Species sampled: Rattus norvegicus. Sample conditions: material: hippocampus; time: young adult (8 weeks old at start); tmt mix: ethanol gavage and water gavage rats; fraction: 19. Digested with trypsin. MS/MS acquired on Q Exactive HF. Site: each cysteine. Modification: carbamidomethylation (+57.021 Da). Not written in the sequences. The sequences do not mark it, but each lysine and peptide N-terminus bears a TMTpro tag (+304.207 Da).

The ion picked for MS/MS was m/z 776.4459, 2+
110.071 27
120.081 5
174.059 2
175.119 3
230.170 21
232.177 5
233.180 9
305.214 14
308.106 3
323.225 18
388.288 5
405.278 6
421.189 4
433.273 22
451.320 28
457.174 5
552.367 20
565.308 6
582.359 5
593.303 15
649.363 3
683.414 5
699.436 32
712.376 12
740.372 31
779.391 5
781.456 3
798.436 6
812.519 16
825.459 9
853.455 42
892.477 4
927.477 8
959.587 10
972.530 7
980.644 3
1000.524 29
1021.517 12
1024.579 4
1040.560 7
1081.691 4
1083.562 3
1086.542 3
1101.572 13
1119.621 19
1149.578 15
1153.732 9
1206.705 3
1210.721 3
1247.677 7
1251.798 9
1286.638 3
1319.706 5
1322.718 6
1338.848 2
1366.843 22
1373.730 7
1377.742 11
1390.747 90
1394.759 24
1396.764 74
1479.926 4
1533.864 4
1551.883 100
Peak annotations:
mz,ion
451.32,y1 +K
552.37,y2 +T
699.44,y3 +F
812.52,y4 +L
959.59,y5 +F
1119.62,y6 +C
433.27,b1 +Q
593.30,b2 +C
740.37,b3 +F
853.46,b4 +L
1000.52,b5 +F
1101.57,b6 +T
1083.56,b6-H2O
405.28,a1
565.31,a2
712.38,a3
825.46,a4
972.53,a5
1551.88,precursor
421.19,int. CFL
120.08,imm(F)
305.21,whole tag
Call: QCFLFTK (near certain, 99%)
Mods: only the fixed ones; Elemental formula: C60[13C]14H116N12[15N]4O17S; Calculated mass: 1550.8776 Da; Mass error: -0.2 ppm; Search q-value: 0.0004; Measured neutral mass: 1550.877 Da